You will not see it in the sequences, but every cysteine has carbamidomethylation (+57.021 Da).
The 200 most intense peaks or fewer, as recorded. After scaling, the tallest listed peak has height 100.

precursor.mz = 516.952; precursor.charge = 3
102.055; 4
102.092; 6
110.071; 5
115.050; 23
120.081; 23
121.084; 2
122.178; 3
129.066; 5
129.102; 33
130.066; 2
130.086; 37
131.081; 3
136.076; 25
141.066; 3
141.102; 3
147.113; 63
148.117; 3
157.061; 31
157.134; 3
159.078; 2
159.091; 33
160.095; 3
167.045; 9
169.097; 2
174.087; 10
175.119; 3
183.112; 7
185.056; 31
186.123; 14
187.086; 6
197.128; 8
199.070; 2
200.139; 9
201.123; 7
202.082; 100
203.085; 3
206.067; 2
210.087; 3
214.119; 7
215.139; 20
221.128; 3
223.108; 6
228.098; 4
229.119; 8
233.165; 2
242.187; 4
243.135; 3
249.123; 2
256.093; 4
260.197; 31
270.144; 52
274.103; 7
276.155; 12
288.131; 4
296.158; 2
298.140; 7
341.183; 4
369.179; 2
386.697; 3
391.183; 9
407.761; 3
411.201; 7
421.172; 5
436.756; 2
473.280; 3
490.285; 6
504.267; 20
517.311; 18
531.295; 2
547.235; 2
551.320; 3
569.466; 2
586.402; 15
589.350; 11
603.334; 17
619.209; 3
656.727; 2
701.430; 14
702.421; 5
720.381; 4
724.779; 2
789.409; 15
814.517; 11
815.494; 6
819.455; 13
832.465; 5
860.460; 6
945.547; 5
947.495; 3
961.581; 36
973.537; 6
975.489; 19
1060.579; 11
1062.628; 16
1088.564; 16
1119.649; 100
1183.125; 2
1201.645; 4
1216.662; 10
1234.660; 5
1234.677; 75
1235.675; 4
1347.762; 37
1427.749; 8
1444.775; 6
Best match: SNIDGTFLDRGILK
Assignment confidence: very high, 99%
Not ruled out: n/a
Modified residues: none
Formula: C68H113N19O22
Monoisotopic mass: 1547.8308 Da
From protein: Apolipoprotein Bb, tandem duplicate 1 isoform X1 (apobb.1, A0A8M2B7H0)
Residues: 3157-3170
Neutral mass: 1547.834 Da
Stretches of unproven order: S1-N2, R10-I12
Ions assigned:
y1: 147.113
y2: 260.197
y5: 586.402
y6: 701.430
y7: 814.517
y7^2: 407.761
y8: 961.581
y9: 1062.628
y10: 1119.649
y11: 1234.677
y12: 1347.762
b2: 202.082
y1-H2O: 129.102
y1-NH3: 130.086
y2-H2O: 242.187
y10-H2O^2: 551.320
y11-H2O: 1216.662
y13-NH3: 1444.775
b2-NH3: 185.056
b3-NH3: 298.140
a2: 174.087
internal-GT-CO: 131.081
internal-GT-H2O: 141.066
internal-GT: 159.078
internal-ID-CO: 201.123
internal-TF-CO: 221.128
internal-ID: 229.119
internal-TF: 249.123
internal-DGT-H2O: 256.093
internal-DGT: 274.103
internal-DGTF: 421.172
immonium F: 120.081
immonium F isotope: 121.084
y1 isotope: 148.117
b2 isotope: 203.085
y11 isotope: 1235.675

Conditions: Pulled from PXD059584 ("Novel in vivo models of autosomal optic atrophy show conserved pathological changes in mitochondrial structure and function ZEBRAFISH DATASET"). Species sampled: Danio rerio. Sample details: material: larval heads. Digestion: trypsin. The instrument used was Q Exactive. Note that fragments of known charge are reported as if singly charged.